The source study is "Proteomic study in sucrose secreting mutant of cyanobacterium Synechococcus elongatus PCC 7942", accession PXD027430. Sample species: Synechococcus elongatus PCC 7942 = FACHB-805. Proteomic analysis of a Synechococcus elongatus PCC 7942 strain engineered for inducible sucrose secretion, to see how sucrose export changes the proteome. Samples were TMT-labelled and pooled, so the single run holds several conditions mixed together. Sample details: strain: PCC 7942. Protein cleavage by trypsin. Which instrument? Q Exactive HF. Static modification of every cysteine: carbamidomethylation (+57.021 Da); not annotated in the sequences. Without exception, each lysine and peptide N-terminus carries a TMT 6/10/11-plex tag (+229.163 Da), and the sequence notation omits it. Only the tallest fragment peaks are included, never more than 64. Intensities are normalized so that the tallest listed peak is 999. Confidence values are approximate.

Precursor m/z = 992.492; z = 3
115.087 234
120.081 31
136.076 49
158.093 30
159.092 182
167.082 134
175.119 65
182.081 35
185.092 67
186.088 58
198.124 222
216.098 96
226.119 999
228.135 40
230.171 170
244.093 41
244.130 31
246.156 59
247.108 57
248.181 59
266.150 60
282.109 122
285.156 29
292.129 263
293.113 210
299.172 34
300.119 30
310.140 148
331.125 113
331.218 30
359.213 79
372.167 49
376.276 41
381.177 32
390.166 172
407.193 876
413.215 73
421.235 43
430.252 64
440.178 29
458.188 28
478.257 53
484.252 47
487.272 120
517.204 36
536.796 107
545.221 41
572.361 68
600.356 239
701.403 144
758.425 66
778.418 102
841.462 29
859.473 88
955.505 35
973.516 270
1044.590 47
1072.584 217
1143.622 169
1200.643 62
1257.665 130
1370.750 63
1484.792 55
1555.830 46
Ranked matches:
1. EAGITGTNVAGGINAWSQDVDPSVPQY - 99%
Molecular formula: C127[13C]4H200N33[15N]O45; Intensity explained: 84%; Bond coverage: 18 of 26; Residues the ladder does not order: W16-V24
Marked peaks: 226.119 [int(PQ)], 407.193 [y(3)], 973.516 [b(8)], 292.129 [y(2)-H2O], 600.356 [b(4)], 198.124 [int(PQ-CO)], 1072.584 [b(9)], 293.113 [y(2)-NH3], 159.092 [imm(W)], 390.166 [y(3)-NH3], 230.171 [tag ion], 1143.622 [b(10)], 310.140 [y(2)], 701.403 [b(5)], 167.082 [int(PS-H2O)], 1257.665 [b(12)], 282.109 [int(DPS-H2O)], 487.272 [b(3)], 331.125 [int(SQD)], 216.098 [int(TN)], 859.473 [b(7)], 359.213 [b(1)], 572.361 [a(4)], 185.092 [int(PS)], 758.425 [b(6)], 430.252 [b(2)], 1370.750 [b(13)], 1200.643 [b(11)], 186.088 [int(NA)], 1484.792 [b(14)], 372.167 [int(NAW)], 136.076 [imm(Y)], 1044.590 [a(9)], 1555.830 [b(15)], 244.093 [int(QD)], 228.135 [int(IN)], 517.204 [int(WSQD)], 182.081 [y(1)], 955.505 [b(8)-H2O], 299.172 [int(INA)], 300.119 [int(DPS)], 331.218 [a(1)], 158.093 [int(NA-CO)], 285.156 [int(NVA)], 841.462 [b(7)-H2O], 458.188 [int(QDVD)]